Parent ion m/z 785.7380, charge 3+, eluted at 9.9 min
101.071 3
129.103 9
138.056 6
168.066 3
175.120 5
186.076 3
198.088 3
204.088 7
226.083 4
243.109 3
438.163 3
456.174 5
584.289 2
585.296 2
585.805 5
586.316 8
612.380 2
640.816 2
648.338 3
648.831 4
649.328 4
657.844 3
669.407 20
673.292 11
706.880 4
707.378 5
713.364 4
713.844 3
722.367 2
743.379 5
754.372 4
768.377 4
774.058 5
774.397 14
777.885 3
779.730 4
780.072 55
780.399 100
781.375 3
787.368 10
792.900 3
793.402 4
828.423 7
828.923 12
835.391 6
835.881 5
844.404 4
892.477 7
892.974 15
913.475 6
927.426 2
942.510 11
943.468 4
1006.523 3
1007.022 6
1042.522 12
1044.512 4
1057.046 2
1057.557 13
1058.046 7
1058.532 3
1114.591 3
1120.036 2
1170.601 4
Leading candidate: QNTEVKAGDNKKEEDGPQIVR
Reliability: 0.99
Modified residues: none
Monoisotopic mass: 2354.1826 Da
Precursor mass error: +4.1 ppm
Explained intensity: 39%
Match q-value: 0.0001
From protein: Ribosome hibernation promoting factor (hpf, A0A1M6BYM2)
Residues: 99-119
Neutral mass: 2354.192 Da
Stretches of unproven order: Q1-N2, E4-V5, K6-A7, N10-K11, E14-D15, P17-V20
Marked peaks:
- a1, 101.07
- y1, 175.12
- b2-NH3, 226.08
- b2, 243.11
- b4-NH3, 456.17
- b11-H2O^2+, 584.29
- y10^2+, 585.81
- y5, 612.38
- b12-H2O^2+, 648.34
- b12-NH3^2+, 648.83
- b12-NH3^2+ M+1, 649.33
- y6, 669.41
- y12^2+, 706.88
- y12^2+ M+1, 707.38
- b13-NH3^2+, 713.36
- b7-NH3, 754.37
- b14-NH3^2+, 777.89
- prec-H2O^3+, 779.73
- prec-NH3^3+, 780.07
- y14^2+, 792.90
- y14^2+ M+1, 793.40
- b8, 828.42
- b15-NH3^2+, 835.39
- y16^2+, 892.48
- y8, 913.48
- y18^2+, 1006.52
- y9, 1042.52
- y19^2+, 1057.05
- y10, 1170.60

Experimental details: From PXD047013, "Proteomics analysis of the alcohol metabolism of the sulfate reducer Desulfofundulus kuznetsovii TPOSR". The sample under study is from Desulfofundulus sp. TPOSR. Recorded for this sample: strain: TPOSR (DSM 110707); genome: GCF_011393055.1; material: cells; treatment: lactate (20 mM) as electron donor; time: mid-exponential phase. The proteins were cleaved with trypsin. Acquisition: HCD on Orbitrap Exploris 480.